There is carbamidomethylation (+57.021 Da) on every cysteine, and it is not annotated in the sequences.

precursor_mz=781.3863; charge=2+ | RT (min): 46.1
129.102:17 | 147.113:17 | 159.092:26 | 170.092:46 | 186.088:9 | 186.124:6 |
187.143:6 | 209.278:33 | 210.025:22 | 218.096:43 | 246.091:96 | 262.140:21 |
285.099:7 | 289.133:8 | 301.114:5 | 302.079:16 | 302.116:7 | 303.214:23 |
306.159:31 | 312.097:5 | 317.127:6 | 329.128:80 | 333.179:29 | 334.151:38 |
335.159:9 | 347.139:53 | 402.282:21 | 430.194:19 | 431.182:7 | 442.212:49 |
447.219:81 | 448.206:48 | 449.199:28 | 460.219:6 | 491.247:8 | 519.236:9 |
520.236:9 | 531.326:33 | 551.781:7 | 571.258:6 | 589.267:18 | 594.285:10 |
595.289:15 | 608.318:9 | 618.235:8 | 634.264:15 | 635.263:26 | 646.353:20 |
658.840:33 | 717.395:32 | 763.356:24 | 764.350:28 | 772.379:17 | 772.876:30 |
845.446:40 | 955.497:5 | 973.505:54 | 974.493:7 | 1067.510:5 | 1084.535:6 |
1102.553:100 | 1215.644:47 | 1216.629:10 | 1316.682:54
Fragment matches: y1+ +K 147.113; y2+ +R 303.214; y3+ +V 402.282; y4+ +E 531.326; y5+ +D 646.353; y6+ +A 717.395; y7+ +Q 845.446; y8+ +Q 973.505; y9+ +E 1102.553; y9++ 551.781; y10+ +I 1215.644; y10++ 608.318; y11+ +T 1316.682; y11++ 658.840; b2+ +NM 246.091; b3+ +T 347.139; b4+ +I 460.219; b5+ +E 589.267; y1-H2O+ 129.102; y8-H2O+ 955.497; y9-H2O+ 1084.535; b3-H2O+ 329.128; b4-H2O+ 442.212; b5-H2O+ 571.258; a2+ 218.096; p-H2O++ 772.379; p-NH3++ 772.876
Proposed sequence: NMTIEQQADEVRK 0.99
Mods: none | Calculated monoisotopic mass: 1560.7566 Da | Error: +0.9 ppm | Backbone bonds with an ion: 11 of 12 | Protein match: Inosine-5'-monophosphate dehydrogenase (guaB, A0A3Q8CZ81) | Precursor neutral mass: 1560.758 Da

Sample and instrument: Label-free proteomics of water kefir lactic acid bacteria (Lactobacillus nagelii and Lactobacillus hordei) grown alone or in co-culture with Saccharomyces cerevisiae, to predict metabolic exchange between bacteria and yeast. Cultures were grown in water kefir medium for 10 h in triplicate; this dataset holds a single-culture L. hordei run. Sample conditions: organism: Liquorilactobacillus hordei; strain: TMW 1.1822; material: whole culture cells; treatment: none (single culture); time: 10 hour; medium: water kefir medium. Cleavage enzyme: trypsin. Instrument: Q Exactive HF (fragmentation by HCD).